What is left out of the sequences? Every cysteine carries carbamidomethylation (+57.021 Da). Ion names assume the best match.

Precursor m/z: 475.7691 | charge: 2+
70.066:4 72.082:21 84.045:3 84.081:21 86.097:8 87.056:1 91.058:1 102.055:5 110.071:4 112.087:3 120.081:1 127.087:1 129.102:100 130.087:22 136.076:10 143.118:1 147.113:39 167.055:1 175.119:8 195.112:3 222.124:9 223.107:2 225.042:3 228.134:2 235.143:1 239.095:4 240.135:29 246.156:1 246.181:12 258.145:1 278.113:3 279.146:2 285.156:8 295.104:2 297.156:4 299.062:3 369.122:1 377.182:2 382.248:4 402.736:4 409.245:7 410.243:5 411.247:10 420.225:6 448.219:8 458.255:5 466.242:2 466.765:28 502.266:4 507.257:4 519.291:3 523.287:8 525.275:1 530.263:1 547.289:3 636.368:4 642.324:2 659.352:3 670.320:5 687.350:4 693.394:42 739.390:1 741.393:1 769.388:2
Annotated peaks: 129.102 = y_1-H2O, 693.394 = y_6, 147.113 = y_1, 240.135 = b_2-H2O, 466.765 = precursor-H2O^2, 130.087 = y_1-NH3, 84.081 = Imm-K-NH3, 72.082 = Imm-V, 246.181 = y_2, 136.076 = Imm-Y, 411.247 = y_7^2, 523.287 = y_4, 86.097 = Imm-L/I, 285.156 = GLN internal, 448.219 = GLNY internal, 409.245 = y_3, 102.055 = a_1, 410.243 = b_4-H2O, 402.736 = y_7-NH3^2, 687.350 = b_6-H2O, 297.156 = b_3-H2O, 636.368 = y_5, 278.113 = NY internal, 84.045 = Imm-E-H2O, 377.182 = NYV internal, 228.134 = LN internal, 258.145 = b_2, 87.056 = Imm-N
Likeliest peptide: EKGLNYVK - firm
Mods: none
Backbone bonds with an ion: 7 of 7
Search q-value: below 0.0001
Source protein: Succinate--CoA ligase [ADP-forming] subunit beta (sucC, Q0RRK0)
Protein positions: 256-263
Organism: Frankia alni
Precursor neutral mass: 949.524 Da

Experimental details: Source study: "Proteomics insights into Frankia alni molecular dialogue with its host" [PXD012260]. The sample comes from Frankia alni ACN14a. Sample details: strain: ACN14a. The peptides come from proteins digested with trypsin. The measurements were made on Q Exactive.